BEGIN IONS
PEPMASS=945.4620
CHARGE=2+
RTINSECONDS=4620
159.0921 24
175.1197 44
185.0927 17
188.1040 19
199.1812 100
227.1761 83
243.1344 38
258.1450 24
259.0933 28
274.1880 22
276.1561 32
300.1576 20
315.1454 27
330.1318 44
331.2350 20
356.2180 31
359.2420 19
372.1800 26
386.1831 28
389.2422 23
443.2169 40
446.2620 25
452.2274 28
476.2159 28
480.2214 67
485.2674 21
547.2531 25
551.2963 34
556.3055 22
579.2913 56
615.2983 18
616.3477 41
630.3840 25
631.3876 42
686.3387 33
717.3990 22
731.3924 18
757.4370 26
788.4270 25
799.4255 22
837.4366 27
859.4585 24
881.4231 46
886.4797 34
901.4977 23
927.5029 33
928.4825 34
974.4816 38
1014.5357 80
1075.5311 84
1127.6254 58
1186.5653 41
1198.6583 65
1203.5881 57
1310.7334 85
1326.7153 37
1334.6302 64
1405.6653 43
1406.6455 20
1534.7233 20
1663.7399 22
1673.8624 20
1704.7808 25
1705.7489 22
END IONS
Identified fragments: y(2) +EK = 276.1561 | y(3) +I = 389.2422 | y(6) +DNL = 731.3924 | y(7) +Q = 859.4585 | y(8) +D = 974.4816 | y(9) +T = 1075.5311 | y(10) +Q = 1203.5881 | y(11) +M = 1334.6302 | y(12) +A = 1405.6653 | y(13) +E = 1534.7233 | y(14) +E = 1663.7399 | b(2) +IL = 227.1761 | b(3) +E = 356.2180 | b(4) +E = 485.2674 | b(5) +A = 556.3055 | y(2)-H2O = 258.1450 | y(10)-NH3 = 1186.5653 | a(2) = 199.1812 | int. EEA = 330.1318 | int. LEE = 372.1800 | int. LEEA = 443.2169
Candidates, best first: {"ILEEAMQTDQDNLIEK": "99%"}
Elemental formula: C79H132N20O31S | Monoisotopic mass: 1888.9088 Da | Matched intensity: 37% | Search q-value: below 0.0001 | Species: Bombyx mori | Precursor neutral mass: 1888.909 Da | Residues whose order the peaks leave open: D11-L13, E15-K16

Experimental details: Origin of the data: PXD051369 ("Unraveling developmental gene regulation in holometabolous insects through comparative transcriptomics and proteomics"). Source organism: Bombyx mori. Protein digestion was performed with trypsin. The peptide ions were fragmented by HCD; the mass spectrometer was Orbitrap Exploris 480.